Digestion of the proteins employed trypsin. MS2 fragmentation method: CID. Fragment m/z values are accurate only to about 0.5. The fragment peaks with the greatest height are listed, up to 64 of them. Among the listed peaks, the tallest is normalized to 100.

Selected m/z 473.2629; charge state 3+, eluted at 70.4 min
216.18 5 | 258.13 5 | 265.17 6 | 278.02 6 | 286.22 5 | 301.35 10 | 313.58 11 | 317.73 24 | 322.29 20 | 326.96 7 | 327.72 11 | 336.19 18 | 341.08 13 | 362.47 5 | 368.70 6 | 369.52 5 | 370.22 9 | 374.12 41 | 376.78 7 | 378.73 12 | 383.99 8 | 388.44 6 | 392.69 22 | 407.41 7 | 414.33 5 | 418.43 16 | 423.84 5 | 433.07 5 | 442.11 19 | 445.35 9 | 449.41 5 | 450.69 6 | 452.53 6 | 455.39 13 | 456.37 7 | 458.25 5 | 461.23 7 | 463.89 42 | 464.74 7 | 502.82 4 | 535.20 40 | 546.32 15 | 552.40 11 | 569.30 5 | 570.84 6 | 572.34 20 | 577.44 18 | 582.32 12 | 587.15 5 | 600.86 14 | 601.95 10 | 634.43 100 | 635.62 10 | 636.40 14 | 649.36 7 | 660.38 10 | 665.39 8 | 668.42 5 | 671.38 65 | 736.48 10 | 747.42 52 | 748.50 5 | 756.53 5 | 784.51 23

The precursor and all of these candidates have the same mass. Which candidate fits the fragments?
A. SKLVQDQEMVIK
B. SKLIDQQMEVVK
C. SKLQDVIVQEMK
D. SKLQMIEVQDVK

C
Tally of matched b and y ions: 9 for A, 7 for B, 20 for C and 5 for D.

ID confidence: very high, 99%
Ions assigned: 634.43 y5, 671.38 b6, 747.42 y6, 374.12 y6++, 535.20 y4, 317.73 y5++, 784.51 b7, 392.69 b7++, 572.34 b5, 336.19 b6++, 636.40 b11++, 635.62 y5 isotope, 570.84 b10++, 423.84 y7++, 216.18 b2, 748.50 y6 isotope